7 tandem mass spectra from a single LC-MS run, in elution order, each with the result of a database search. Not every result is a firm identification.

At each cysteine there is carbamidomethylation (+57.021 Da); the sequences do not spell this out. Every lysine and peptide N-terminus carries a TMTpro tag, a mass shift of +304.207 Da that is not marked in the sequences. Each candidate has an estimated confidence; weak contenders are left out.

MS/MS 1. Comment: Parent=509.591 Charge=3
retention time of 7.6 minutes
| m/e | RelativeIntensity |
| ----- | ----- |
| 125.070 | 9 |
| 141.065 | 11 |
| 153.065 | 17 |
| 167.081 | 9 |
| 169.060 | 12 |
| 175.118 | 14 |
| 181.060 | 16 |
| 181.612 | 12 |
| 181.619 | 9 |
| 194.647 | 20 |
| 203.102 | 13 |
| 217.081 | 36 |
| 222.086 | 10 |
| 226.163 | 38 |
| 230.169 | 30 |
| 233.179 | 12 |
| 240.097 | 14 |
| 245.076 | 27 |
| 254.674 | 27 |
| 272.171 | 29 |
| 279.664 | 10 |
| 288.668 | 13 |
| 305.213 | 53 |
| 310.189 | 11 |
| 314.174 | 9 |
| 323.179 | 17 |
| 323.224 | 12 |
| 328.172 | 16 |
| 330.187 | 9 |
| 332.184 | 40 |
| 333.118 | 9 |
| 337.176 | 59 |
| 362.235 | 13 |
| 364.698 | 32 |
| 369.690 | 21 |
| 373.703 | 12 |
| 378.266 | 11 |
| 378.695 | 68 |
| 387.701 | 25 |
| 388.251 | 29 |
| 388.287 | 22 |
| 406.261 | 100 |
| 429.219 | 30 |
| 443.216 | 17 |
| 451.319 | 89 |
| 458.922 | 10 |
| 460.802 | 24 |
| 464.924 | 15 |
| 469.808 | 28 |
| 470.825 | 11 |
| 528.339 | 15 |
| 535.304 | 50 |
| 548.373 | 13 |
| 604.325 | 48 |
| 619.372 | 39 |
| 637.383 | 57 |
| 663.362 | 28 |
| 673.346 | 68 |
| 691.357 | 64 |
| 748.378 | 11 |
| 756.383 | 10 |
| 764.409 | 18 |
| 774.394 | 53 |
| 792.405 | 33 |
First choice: TES(+79.97)STEGK, probability 0.80 or TESS(+79.97)TEGK, probability 0.15
Protein: Matrin-3 (MATR3, P43243) | Neutral mass: 1525.751 Da
Interpreted peaks for the first candidate: 451.319 [y1]; 226.163 [y1²⁺]; 254.674 [y2²⁺]; 637.383 [y3]; 406.261 [b1]; 535.304 [b2]; 619.372 [y3-H2O]; 310.189 [y3-H2O²⁺]; 604.325 [b3-H3PO4]; 691.357 [b4-H3PO4]; 792.405 [b5-H3PO4]; 378.266 [a1]; 305.213 [intact tag]

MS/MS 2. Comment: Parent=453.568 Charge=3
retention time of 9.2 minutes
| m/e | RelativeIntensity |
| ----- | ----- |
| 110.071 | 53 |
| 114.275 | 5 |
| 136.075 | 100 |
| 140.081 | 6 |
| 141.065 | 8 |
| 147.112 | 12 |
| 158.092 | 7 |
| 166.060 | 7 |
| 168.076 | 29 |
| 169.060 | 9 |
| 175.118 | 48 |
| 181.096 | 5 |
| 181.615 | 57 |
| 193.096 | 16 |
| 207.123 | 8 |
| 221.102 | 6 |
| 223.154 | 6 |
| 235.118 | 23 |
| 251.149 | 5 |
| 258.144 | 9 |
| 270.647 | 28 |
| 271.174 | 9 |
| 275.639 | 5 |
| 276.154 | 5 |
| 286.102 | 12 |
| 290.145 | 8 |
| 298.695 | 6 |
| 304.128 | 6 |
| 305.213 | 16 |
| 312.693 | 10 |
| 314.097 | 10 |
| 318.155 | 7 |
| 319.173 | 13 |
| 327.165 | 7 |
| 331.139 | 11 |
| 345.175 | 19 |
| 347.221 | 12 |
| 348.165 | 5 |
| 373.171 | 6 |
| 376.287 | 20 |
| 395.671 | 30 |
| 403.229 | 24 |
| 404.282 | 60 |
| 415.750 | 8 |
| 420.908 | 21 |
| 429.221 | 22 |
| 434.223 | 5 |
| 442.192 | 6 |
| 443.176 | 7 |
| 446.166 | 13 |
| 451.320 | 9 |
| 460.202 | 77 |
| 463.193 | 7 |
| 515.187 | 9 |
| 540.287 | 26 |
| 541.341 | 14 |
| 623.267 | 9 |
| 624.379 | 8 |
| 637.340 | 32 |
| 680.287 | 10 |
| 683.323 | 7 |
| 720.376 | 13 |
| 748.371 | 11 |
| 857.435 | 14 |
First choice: VHT(+79.97)PHLDR, probability 0.99
Cleavages seen: 7 of 7 | Protein: Hepatocyte growth factor receptor (MET, P08581) | Neutral mass: 1357.682 Da | Order taken from the database: none
Interpreted peaks: 175.118 [y1]; 290.145 [y2]; 403.229 [y3]; 540.287 [y4]; 270.647 [y4²⁺]; 637.340 [y5]; 319.173 [y5²⁺]; 404.282 [b1]; 541.341 [b2]; 271.174 [b2²⁺]; 158.092 [y1-NH3]; 720.376 [y6-H3PO4]; 857.435 [y7-H3PO4]; 429.221 [y7-H3PO4²⁺]; 624.379 [b3-H3PO4]; 312.693 [b3-H3PO4²⁺]; 376.287 [a1]; 420.908 [parent-H3PO4³⁺]; 110.071 [imm. H]; 305.213 [intact tag]

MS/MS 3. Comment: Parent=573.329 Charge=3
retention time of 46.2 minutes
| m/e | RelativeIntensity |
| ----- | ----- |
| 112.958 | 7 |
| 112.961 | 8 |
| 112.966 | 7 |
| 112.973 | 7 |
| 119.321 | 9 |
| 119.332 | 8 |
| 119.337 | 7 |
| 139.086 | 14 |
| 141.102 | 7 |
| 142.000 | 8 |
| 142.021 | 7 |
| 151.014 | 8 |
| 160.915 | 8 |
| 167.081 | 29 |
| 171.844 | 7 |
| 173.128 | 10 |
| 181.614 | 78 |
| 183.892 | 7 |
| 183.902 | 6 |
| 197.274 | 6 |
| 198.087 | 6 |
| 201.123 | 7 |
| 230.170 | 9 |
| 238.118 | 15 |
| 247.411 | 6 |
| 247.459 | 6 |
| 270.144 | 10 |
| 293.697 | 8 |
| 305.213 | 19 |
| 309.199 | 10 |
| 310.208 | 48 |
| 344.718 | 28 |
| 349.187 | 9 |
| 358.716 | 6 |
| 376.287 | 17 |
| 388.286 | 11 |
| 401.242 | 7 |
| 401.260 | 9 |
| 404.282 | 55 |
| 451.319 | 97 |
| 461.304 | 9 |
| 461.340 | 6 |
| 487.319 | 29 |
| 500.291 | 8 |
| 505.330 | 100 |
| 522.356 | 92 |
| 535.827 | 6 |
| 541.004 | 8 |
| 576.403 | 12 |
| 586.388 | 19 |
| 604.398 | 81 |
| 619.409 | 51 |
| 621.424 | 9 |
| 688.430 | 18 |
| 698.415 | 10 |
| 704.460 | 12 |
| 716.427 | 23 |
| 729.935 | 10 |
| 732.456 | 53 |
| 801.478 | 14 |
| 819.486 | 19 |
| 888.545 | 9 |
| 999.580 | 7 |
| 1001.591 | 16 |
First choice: VTVQSLS(+79.97)PAK, probability 0.99
Cleavages seen: 8 of 9 | Protein: Striated muscle preferentially expressed protein kinase (SPEG, Q15772) | Neutral mass: 1716.965 Da | Order taken from the database: L6-S7
Interpreted peaks: 451.319 [y1]; 522.356 [y2]; 619.409 [y3]; 310.208 [y3²⁺]; 404.282 [b1]; 505.330 [b2]; 604.398 [b3]; 732.456 [b4]; 819.486 [b5]; 688.430 [y4-H3PO4]; 344.718 [y4-H3PO4²⁺]; 401.260 [y5-H3PO4²⁺]; 888.545 [y6-H3PO4]; 487.319 [b2-H2O]; 586.388 [b3-H2O]; 801.478 [b5-H2O]; 1001.591 [b7-H3PO4]; 376.287 [a1]; 576.403 [a3]; 704.460 [a4]; 173.128 [internal TV-CO]; 201.123 [internal TV]; 305.213 [intact tag]

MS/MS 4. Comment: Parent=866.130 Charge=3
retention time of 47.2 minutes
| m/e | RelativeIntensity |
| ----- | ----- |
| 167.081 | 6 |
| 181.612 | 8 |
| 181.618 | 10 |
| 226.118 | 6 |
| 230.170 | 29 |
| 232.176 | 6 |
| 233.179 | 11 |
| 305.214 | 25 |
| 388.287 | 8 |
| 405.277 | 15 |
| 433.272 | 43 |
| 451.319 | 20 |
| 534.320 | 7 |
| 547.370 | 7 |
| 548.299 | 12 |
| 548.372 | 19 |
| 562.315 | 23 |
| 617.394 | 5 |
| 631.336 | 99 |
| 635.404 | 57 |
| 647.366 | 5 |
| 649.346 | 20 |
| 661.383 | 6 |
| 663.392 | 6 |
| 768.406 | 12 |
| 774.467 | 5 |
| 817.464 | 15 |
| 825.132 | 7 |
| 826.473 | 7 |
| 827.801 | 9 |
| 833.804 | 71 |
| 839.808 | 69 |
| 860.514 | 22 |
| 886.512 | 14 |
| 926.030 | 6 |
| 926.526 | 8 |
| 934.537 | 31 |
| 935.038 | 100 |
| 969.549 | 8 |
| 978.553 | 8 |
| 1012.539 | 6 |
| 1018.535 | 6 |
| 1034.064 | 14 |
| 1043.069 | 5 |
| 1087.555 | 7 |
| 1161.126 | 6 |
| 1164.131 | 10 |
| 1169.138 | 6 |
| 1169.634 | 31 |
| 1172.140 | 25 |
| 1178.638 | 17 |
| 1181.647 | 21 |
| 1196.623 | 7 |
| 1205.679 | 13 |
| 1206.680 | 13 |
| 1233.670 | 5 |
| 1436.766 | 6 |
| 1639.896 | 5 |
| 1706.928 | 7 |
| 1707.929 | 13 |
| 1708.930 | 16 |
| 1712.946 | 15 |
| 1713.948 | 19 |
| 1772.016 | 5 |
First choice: QES(+79.97)PPAAAVRPFTPQPSK, probability 0.90
Cleavages seen: 7 of 17 | Protein: Apoptosis-stimulating of p53 protein 2 (TP53BP2, Q13625) | Neutral mass: 2595.368 Da | Order taken from the database: P4-R10, P11-T13, P14-Q15, P16-S17
Interpreted peaks: 451.319 [y1]; 635.404 [y3]; 860.514 [y5]; 1205.679 [y8]; 934.537 [y15²⁺]; 433.272 [b1]; 562.315 [b2]; 617.394 [y3-H2O]; 926.030 [y15-NH3²⁺]; 631.336 [b3-H3PO4]; 647.366 [b10-H3PO4²⁺]; 405.277 [a1]; 534.320 [a2]; 305.214 [intact tag]; 926.526 [y15-NH3²⁺ iso1]; 1206.680 [y8 iso1]

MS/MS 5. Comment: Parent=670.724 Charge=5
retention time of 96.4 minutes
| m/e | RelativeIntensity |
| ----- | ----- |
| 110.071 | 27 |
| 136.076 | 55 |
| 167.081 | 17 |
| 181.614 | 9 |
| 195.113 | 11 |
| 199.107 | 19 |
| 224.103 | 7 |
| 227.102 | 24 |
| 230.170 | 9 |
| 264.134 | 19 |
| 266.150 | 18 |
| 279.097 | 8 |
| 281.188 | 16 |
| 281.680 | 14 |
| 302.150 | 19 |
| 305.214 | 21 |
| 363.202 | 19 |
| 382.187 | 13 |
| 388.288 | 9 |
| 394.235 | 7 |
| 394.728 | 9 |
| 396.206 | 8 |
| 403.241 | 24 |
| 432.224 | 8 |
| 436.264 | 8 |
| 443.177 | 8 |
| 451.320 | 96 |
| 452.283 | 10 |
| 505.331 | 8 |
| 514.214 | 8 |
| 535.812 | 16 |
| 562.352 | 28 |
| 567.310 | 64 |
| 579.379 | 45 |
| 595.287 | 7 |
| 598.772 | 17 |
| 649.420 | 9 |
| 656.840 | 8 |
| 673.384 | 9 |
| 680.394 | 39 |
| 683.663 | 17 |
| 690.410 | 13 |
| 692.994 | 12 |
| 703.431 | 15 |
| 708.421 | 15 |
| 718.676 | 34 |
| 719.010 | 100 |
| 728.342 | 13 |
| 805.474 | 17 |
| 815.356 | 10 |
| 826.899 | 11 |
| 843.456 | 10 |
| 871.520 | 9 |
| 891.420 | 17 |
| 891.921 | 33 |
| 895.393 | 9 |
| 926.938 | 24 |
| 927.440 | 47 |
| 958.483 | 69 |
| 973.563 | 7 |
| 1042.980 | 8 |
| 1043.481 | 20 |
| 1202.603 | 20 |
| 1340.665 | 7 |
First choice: FDIYDPFHPTDEAYS(+79.97)PPPAPEQK, probability 0.95
Cleavages seen: 15 of 22 | Protein: Splicing factor, arginine/serine-rich 19 (SCAF1, Q9H7N4) | Neutral mass: 3348.584 Da | Order taken from the database: P6-F7, H8-D11, Y14-P16, P18-A19
Interpreted peaks: 451.320 [y1]; 579.379 [y2]; 708.421 [y3]; 805.474 [y4]; 403.241 [y4²⁺]; 973.563 [y6]; 535.812 [y7²⁺]; 452.283 [b1]; 567.310 [b2]; 680.394 [b3]; 843.456 [b4]; 958.483 [b5]; 1202.603 [b7]; 826.899 [b11²⁺]; 891.420 [b12²⁺]; 926.938 [b13²⁺]; 562.352 [y2-NH3]; 281.680 [y2-NH3²⁺]; 690.410 [y3-H2O]; 394.235 [y4-H2O²⁺]; 394.728 [y4-NH3²⁺]; 1042.980 [b15-H3PO4²⁺]; 195.113 [internal PP]; 199.107 [internal PT]; 227.102 [internal PE]; 266.150 [internal PPA]; 279.097 [internal YD]; 363.202 [internal PPPA]; 382.187 [internal PFH]; 443.177 [internal PTDE]; 514.214 [internal PTDEA]; 110.071 [imm. H]; 136.076 [imm. Y]; 305.214 [intact tag]; 891.921 [b12²⁺ iso1]; 927.440 [b13²⁺ iso1]

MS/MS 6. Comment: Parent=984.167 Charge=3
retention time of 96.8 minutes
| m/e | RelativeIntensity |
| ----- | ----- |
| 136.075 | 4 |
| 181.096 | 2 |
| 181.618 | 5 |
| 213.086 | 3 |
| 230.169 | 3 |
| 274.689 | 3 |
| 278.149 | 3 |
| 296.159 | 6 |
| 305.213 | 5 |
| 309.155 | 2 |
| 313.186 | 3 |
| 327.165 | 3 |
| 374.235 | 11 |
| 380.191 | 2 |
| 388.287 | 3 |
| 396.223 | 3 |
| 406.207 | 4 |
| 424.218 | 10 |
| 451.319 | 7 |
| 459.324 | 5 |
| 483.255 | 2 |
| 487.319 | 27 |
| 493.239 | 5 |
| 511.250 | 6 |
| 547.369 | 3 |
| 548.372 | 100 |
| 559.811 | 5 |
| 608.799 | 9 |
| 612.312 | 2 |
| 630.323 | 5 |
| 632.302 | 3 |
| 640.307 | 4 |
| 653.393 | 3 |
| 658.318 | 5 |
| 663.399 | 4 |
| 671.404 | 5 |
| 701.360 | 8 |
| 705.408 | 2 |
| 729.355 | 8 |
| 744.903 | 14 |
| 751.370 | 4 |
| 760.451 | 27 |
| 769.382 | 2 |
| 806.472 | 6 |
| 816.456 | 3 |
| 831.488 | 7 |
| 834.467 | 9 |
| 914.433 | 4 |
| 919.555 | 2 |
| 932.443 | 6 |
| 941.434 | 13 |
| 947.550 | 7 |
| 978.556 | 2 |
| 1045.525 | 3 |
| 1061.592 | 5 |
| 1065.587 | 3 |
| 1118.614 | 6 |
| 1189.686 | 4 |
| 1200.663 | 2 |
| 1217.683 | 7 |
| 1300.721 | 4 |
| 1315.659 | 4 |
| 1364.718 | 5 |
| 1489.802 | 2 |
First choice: S(+79.97)LPSYLNGVM(+15.99)PPTQSFAPDPK, probability 0.99
Cleavages seen: 12 of 20 | Protein: ERBB receptor feedback inhibitor 1 (ERRFI1, Q9UJM3) | Neutral mass: 2949.479 Da | Order taken from the database: S1-S4, N7-V9, P11-Q14
Interpreted peaks: 451.319 [y1]; 548.372 [y2]; 274.689 [y2²⁺]; 663.399 [y3]; 760.451 [y4]; 831.488 [y5]; 978.556 [y6]; 1065.587 [y7]; 744.903 [y11²⁺]; 769.382 [b4]; 932.443 [b5]; 1045.525 [b6]; 1315.659 [b9]; 487.319 [b2-H3PO4]; 671.404 [b4-H3PO4]; 751.370 [b4-H2O]; 834.467 [b5-H3PO4]; 914.433 [b5-H2O]; 947.550 [b6-H3PO4]; 1061.592 [b7-H3PO4]; 1118.614 [b8-H3PO4]; 1217.683 [b9-H3PO4]; 1364.718 [b10-H3PO4]; 213.086 [internal PD]; 278.149 [internal PPT-H2O]; 296.159 [internal PPT]; 309.155 [internal PTQ-H2O]; 327.165 [internal PTQ]; 424.218 [internal PPTQ]; 511.250 [internal PPTQS]; 632.302 [internal PSYLNG]; 658.318 [internal PPTQSF]; 136.075 [imm. Y]; 305.213 [intact tag]

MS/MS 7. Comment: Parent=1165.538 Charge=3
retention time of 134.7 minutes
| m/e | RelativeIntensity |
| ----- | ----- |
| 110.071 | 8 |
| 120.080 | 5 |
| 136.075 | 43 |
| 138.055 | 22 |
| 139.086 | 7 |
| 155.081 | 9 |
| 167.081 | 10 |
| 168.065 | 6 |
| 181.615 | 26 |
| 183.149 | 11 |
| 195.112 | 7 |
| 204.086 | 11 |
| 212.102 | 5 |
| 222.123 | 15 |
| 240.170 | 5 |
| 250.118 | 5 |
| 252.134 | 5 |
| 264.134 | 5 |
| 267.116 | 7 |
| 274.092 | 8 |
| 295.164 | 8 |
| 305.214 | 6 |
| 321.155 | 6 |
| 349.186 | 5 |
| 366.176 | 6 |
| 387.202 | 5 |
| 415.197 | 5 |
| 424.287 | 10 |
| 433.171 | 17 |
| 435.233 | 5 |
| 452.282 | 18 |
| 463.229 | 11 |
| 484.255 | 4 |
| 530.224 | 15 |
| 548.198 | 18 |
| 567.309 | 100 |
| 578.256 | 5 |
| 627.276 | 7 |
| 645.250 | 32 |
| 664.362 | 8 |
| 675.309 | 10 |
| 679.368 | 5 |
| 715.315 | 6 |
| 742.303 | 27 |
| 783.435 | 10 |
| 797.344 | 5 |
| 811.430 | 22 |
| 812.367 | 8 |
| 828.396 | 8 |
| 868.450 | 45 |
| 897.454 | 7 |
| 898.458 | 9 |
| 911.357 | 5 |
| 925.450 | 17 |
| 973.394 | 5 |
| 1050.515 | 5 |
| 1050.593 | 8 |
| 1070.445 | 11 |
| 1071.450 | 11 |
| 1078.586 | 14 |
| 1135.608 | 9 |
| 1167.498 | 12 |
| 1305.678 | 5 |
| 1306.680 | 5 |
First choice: FDPFGPIGTS(+79.97)PPGPNPDHLPPPGYDDMYL, probability 0.80 or FDPFGPIGT(+79.97)SPPGPNPDHLPPPGYDDMYL, probability 0.10
Protein: Proteasome inhibitor PI31 subunit (PSMF1, Q92530) | Neutral mass: 3493.592 Da
Interpreted peaks for the first candidate: 295.164 [y2]; 973.394 [y8]; 1070.445 [y9]; 1167.498 [y10]; 452.282 [b1]; 567.309 [b2]; 664.362 [b3]; 811.430 [b4]; 868.450 [b5]; 1078.586 [b7]; 1135.608 [b8]; 1305.678 [b10-H3PO4]; 424.287 [a1]; 783.435 [a4]; 1050.593 [a7]; 155.081 [internal GP]; 195.112 [internal PP]; 212.102 [internal PN]; 252.134 [internal PPG]; 349.186 [internal PPGP]; 366.176 [internal DHL]; 415.197 [internal PPGY]; 433.171 [internal PGYD]; 463.229 [internal PDHL]; 530.224 [internal PPGYD]; 548.198 [internal PGYDD]; 578.256 [internal PGPNPD]; 627.276 [internal PPPGYD]; 645.250 [internal PPGYDD]; 110.071 [imm. H]; 120.080 [imm. F]; 136.075 [imm. Y]; 305.214 [intact tag]; 1071.450 [y9 iso1]; 1306.680 [b10-H3PO4 iso1]

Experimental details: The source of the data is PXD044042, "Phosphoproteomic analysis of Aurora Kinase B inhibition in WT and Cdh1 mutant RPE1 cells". The sample under study is from Homo sapiens. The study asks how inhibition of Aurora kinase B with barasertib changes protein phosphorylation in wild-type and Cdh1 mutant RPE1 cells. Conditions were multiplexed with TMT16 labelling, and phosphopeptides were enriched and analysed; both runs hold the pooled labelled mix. Sample conditions: strain: RPE1; material: cells; tmt mix: wild type and Cdh1 mutant, barasertib and untreated. Proteins were subjected to digestion with trypsin. Instrument: Orbitrap Eclipse (fragmentation by HCD).